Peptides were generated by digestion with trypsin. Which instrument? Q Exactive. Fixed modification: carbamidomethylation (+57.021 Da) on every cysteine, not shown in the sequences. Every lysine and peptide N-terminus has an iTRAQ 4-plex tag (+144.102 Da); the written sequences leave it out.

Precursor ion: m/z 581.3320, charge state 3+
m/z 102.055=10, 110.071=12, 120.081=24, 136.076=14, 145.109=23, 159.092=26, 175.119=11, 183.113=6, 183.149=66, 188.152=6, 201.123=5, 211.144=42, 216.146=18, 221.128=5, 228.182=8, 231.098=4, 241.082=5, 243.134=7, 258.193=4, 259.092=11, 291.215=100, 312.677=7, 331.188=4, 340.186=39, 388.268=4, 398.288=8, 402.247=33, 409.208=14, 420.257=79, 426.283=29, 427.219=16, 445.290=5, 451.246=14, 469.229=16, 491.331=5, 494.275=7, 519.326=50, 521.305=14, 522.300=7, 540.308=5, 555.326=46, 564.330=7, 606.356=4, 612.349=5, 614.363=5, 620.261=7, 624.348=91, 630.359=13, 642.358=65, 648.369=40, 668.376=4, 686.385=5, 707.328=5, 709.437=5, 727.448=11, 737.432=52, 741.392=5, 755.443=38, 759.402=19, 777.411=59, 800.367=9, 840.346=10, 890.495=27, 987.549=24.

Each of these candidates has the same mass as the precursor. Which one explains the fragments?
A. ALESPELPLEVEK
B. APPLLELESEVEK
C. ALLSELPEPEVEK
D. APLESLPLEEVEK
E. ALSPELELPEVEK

D, peptide APLESLPLEEVEK.

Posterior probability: 99%
Annotated peaks: 102.055 immonium E, 145.109 intact tag, 183.113 internal-SL-H2O, 183.149 internal-PL-CO, 188.152 a1, 201.123 internal-SL, 211.144 internal-PL, 216.146 b1, 231.098 internal-EE-CO, 241.082 internal-EE-H2O, 243.134 internal-LE, 259.092 internal-EE, 291.215 y1, 340.186 internal-PLE, 398.288 a3, 402.247 y2-H2O, 420.257 y2, 426.283 b3, 427.219 internal-PLES, 469.229 internal-PLEE, 494.275 y7++, 519.326 y3, 555.326 b4, 614.363 a5, 624.348 b5-H2O, 630.359 y4-H2O, 642.358 b5, 648.369 y4, 727.448 a6, 737.432 b6-H2O, 755.443 b6, 759.402 y5-H2O, 777.411 y5, 890.495 y6, 987.549 y7